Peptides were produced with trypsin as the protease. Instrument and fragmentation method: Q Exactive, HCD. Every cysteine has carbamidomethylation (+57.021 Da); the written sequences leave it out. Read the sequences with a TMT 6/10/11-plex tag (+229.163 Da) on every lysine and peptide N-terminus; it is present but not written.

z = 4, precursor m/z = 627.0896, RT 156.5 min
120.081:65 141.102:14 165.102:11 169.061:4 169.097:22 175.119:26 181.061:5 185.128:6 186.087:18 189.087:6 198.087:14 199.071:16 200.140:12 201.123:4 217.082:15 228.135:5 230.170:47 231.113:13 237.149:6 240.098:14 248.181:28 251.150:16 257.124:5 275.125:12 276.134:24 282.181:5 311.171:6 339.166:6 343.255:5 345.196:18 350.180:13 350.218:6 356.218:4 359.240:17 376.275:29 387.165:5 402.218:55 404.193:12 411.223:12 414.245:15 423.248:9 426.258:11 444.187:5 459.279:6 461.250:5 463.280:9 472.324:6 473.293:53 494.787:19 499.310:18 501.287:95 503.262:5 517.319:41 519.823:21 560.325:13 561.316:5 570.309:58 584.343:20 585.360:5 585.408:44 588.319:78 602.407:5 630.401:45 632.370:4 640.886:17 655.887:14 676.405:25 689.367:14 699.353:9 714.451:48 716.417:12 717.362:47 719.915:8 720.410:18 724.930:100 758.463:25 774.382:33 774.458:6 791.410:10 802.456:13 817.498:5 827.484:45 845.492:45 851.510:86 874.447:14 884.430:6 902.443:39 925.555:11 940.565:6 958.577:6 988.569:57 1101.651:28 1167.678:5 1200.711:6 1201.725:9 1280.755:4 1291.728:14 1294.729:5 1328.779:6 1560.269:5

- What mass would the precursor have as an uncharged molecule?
  It comes to 2504.329 Da, via (m/z − 1.00728) × 4.

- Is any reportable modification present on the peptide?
  No.

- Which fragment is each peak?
  120.081: Imm-F, 175.119: y1, 185.128: LA internal, 186.087: GQ internal, 189.087: SE-CO internal, 199.071: SE-H2O internal, 200.140: QV-CO internal, 217.082: SE internal, 228.135: QV internal, 230.170: tag ion, 251.150: LH internal, 257.124: QQ internal, 275.125: HH internal, 276.134: QF internal, 345.196: b1, 350.218: VLH internal, 356.218: ELL internal, 359.240: y3, 402.218: b2, 404.193: QFQ internal, 426.258: y7(2+), 472.324: y4, 473.293: a3, 494.787: y8(2+), 501.287: b3, 503.262: FQQV internal, 560.325: a4, 570.309: b4-H2O, 585.408: y5, 588.319: b4, 655.887: y11-H2O(2+), 689.367: a5, 699.353: b5-H2O, 714.451: y6, 717.362: b5, 719.915: y12-H2O(2+), 720.410: y12-NH3(2+), 774.382: b6, 802.456: y13(2+), 851.510: y7, 874.447: a7, 884.430: b7-H2O, 902.443: b7, 988.569: y8, 1101.651: y9, 1200.711: y10, 1328.779: y11

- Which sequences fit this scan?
  DGVSEGQFQQVLHHELLAIR (prob. 0.99)

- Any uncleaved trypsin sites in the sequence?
  Count: 0.

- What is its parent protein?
  Protein argonaute-2 (AGO2, Q9UKV8), residues 669 to 688.

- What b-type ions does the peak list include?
  b1, b2, b3, b4, b5, b6 and b7.

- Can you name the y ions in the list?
  y1, y3, y4, y5, y6, y7, y8, y9, y10, y11 and y13.